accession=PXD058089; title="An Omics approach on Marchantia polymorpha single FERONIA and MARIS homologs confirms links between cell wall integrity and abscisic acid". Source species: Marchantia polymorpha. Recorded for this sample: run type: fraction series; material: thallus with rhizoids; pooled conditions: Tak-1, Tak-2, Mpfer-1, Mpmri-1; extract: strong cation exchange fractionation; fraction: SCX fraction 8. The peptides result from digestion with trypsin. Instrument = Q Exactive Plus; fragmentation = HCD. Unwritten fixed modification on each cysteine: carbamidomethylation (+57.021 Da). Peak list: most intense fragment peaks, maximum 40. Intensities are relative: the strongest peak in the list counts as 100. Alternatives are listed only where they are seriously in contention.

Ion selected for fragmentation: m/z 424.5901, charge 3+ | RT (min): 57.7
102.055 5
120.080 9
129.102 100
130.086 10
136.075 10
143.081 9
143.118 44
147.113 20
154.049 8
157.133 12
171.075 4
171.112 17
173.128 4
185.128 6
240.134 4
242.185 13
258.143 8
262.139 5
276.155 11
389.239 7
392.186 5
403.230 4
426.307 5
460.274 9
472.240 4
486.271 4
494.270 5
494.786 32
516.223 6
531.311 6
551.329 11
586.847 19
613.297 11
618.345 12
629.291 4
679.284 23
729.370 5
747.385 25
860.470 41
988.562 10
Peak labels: 147.113 is y1 +K | 276.155 is y2 +E | 389.239 is y3 +L | 460.274 is y4 +A | 531.311 is y5 +A | 618.345 is y6 +S | 747.385 is y7 +E | 860.470 is y8 +L | 988.562 is y9 +K | 494.786 is y9^2+ | 551.329 is y10^2+ +L | 586.847 is y11^2+ +A | 171.112 is b2 +VA | 129.102 is y1-18 | 130.086 is y1-17 | 258.143 is y2-18 | 729.370 is y7-18 | 486.271 is y9-17^2+ | 143.118 is a2 | 143.081 is int(AA) | 157.133 is int(AL-28) | 185.128 is int(AL) | 242.185 is int(LK) | 426.307 is int(ALKL) | 102.055 is immonium E
Leading candidate: VALKLESAALEK
Reliability: near certain
Mass error: -0.9 ppm | Cleavages seen: 11 of 11 | Precursor neutral mass: 1270.748 Da